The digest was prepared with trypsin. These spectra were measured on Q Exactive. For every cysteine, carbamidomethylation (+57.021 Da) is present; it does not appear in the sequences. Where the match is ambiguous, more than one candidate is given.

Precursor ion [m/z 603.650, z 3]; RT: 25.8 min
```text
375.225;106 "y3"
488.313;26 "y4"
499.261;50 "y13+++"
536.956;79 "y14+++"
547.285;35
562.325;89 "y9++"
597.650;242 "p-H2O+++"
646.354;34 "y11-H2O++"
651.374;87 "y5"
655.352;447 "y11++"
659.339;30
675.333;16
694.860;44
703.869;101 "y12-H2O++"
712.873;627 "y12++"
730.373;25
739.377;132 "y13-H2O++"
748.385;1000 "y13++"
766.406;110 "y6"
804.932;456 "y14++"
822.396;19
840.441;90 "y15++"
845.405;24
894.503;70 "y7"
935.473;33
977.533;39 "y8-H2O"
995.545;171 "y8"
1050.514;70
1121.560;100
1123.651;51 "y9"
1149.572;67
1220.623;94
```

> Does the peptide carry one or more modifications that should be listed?
No, nothing to report.

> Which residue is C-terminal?
Lysine (K).

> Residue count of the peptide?
Number of residues: 16.

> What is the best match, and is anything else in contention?
  EALADGEKTKDYIVEK: 99%